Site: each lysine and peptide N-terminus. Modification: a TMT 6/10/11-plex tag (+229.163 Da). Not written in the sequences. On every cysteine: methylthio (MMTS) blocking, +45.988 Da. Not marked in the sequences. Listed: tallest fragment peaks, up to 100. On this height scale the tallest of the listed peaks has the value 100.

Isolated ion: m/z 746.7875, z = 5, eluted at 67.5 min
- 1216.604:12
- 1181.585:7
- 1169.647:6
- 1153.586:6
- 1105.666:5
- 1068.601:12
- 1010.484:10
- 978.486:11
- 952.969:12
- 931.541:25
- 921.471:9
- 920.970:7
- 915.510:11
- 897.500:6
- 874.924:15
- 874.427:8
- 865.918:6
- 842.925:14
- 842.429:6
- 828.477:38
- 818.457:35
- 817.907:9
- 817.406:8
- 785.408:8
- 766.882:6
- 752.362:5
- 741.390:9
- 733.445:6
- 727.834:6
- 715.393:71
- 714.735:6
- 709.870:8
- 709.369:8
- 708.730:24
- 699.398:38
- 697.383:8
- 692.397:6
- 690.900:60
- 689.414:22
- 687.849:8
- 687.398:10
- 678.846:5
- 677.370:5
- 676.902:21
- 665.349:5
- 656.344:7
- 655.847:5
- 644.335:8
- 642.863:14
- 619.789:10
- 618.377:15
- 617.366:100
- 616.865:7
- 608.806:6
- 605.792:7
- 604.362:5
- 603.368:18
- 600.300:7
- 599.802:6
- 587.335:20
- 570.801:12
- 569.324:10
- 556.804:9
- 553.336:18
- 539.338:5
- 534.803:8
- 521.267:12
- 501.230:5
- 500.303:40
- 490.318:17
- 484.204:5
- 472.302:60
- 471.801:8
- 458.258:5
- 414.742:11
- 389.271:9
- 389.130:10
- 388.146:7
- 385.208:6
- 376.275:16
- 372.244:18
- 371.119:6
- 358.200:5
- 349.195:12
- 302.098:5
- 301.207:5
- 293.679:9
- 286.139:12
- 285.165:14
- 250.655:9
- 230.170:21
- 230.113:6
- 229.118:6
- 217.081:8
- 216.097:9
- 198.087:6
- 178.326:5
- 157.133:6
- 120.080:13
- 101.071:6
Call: AAQSQLSQ[Deamidated]GDLVVAIDGVNTDTM[Oxidation]THLEAQNK (more likely than not, 80%); or AAQSQLSQGDLVVAIDGVN[Deamidated]TDTM[Oxidation]THLEAQNK (less likely, 10%)
Organism: Mus musculus; Precursor neutral mass: 3728.901 Da
Peak annotations, assuming the first:
715.393 → b5
500.303 → b3
828.477 → b6
818.457 → y5
931.541 → y6
689.414 → y4
230.170 → cleaved tag
587.335 → b4
372.244 → b2
490.318 → y2
376.275 → y1
618.377 → y3
874.924 → y13^2+i
1068.601 → y7
286.139 → internal GDL
1216.604 → b10
915.510 → b7
389.130 → internal SQ[Deamidated]GD
569.324 → b4-H2O
687.398 → a5
817.907 → y12^2+i
709.870 → y10^2+i
697.383 → b5-H2O
534.803 → y7^2
785.408 → y12-CH4SO^2
709.369 → y10^2
874.427 → y13^2
817.406 → y12^2
385.208 → internal GDLV
766.882 → y11^2
101.071 → imm. Q
1169.647 → y8
897.500 → b7-H2O
865.918 → y13-NH3^2
842.429 → y13-CH4SO^2
677.370 → y10-CH4SO^2
301.207 → b1
302.098 → internal Q[Deamidated]GD

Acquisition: The sample was obtained from Mus musculus. Recorded for this sample: strain: C57BL/6J; material: quadriceps muscle; extract: TiO2 phosphopeptide enrichment (acetyl-lysine flow-through); sex: male; mixed groups: young, aged, aged + Corylin, pooled reference. The sample was digested using trypsin. Mass spectrometer used: Orbitrap Fusion Lumos.